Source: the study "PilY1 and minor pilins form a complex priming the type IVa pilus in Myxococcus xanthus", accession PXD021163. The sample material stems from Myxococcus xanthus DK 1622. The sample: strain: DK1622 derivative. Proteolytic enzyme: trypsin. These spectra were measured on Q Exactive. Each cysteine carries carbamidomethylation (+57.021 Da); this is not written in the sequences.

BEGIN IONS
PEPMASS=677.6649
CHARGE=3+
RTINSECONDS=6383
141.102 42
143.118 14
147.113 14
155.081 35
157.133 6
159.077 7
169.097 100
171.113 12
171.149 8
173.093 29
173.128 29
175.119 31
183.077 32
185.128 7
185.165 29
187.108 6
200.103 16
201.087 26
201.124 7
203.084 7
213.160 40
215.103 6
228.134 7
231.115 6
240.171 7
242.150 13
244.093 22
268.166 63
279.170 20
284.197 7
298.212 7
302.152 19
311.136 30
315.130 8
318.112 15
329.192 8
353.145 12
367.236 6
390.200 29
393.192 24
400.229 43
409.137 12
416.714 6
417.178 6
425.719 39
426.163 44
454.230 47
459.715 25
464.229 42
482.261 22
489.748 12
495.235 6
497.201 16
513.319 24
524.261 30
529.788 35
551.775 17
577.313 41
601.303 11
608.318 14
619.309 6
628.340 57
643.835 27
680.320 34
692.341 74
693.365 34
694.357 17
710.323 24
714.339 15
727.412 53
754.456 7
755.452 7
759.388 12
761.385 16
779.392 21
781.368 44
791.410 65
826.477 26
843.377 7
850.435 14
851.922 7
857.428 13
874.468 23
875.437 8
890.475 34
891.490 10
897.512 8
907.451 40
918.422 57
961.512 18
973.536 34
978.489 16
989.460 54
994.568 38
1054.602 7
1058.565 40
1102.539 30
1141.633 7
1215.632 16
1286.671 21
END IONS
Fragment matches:
a2	173.093
y1	175.119
b2-H2O	183.077
b2	201.087
VAL internal	284.197
ALL internal	298.212
AMV internal	302.152
b3-H2O	311.136
AQD internal	315.130
DAM internal	318.112
DAMV internal	417.178
b4-H2O	426.163
y7(2+)	459.715
y8(2+)	495.235
b5-H2O	497.201
y3	524.261
y9(2+)	551.775
y10(2+)	608.318
y11(2+)	643.835
y12(2+)	693.365
y5	710.323
y6	781.368
y15(2+)	851.922
y16-NH3(2+)	907.451
y7	918.422
y8	989.460
y9	1102.539
y10	1215.632
y11	1286.671
Interpretation: EAQDAMVALLAHAADWYR 99%
Bond coverage: 12 of 17
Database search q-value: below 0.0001
From protein: PilZ domain-containing protein (MXAN_0029, Q1DGB1)
Position in protein: 619-636
Species: Myxococcus xanthus
Precursor neutral mass: 2029.973 Da
Looks chimeric with: VLLQDFTGVPAVVDLAAM[Oxidation]R [z=3] - b2 213.160, y3 393.192, y4 464.229, y5 577.313, y6 692.341, y7 791.410, b8 874.468, y8 890.475, y9 961.512, b9 973.536, y10 1058.565, b11 1141.633